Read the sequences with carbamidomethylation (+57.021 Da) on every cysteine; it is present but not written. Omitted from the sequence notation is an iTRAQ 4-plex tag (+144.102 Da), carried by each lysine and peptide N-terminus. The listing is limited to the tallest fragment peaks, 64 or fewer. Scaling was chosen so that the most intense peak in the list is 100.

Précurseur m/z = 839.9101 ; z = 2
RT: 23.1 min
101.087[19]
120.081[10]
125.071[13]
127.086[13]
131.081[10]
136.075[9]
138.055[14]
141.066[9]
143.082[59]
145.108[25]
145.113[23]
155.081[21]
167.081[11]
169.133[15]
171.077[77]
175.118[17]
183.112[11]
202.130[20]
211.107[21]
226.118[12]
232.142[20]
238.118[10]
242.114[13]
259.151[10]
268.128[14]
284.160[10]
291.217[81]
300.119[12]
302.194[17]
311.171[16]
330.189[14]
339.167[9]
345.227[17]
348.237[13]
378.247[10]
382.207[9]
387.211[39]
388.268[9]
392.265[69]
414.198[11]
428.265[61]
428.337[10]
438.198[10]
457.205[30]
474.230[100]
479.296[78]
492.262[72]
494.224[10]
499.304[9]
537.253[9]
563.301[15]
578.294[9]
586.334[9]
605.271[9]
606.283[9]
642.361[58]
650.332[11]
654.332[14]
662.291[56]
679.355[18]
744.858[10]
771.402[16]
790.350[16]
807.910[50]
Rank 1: SLM[Oxidation]ASEEEYSTK (confident, 99%)
Modifications: oxidation on M3
Formula: C65[13C]6H115N15[15N]2O27S
Calculated mass: 1677.8011 Da
Precursor error: +2.7 ppm
Matched intensity: 38%
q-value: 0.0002
Neutral mass: 1677.806 Da
Order not shown by the fragments: none
Fragment annotation: 291.217 [y1], 479.296 [y3], 492.262 [b3], 392.265 [y2], 428.265 [b3-CH4SO], 642.361 [y4], 807.910 [precursor-CH4SO(2+)], 232.142 [b1], 345.227 [b2], 771.402 [y5], 563.301 [b4], 650.332 [b5], 136.075 [imm Y], 586.334 [b5-CH4SO], 499.304 [b4-CH4SO]

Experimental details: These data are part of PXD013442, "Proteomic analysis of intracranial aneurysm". Species of origin: Homo sapiens. Sample conditions: material: brain vessel tissue; groups in itraq mix: control and three intracranial aneurysm subgroups (pooled). Enzyme: trypsin. Measured on LTQ Orbitrap (HCD).